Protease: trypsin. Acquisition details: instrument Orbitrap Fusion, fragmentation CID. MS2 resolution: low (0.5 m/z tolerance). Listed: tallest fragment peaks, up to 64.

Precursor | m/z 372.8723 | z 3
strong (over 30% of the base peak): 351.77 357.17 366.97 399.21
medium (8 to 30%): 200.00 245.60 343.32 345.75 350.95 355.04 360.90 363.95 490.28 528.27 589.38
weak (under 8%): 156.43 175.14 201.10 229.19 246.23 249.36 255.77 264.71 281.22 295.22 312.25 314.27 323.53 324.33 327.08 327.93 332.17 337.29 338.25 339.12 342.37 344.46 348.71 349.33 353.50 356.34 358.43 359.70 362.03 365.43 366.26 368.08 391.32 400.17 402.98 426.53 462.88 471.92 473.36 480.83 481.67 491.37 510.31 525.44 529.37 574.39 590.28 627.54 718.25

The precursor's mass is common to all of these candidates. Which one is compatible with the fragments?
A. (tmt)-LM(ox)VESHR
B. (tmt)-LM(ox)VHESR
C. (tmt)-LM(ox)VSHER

A, i.e. (tmt)-LM(ox)VESHR. Matched b and y ions by option: 14 for A, 11 for B and 9 for C.

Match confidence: near certain
Explained peaks:
- 175.14: y1
- 200.00: y3++
- 264.71: y4++
- 312.25: y2
- 314.27: y5++
- 343.32: b1
- 350.95: b4-H2O++
- 359.70: b4++
- 366.97: precursor-H2O+++
- 399.21: y3
- 400.17: y3 M+1
- 471.92: b6++
- 490.28: b2
- 491.37: b2 M+1
- 528.27: y4
- 529.37: y4 M+1
- 589.38: b3
- 590.28: b3 M+1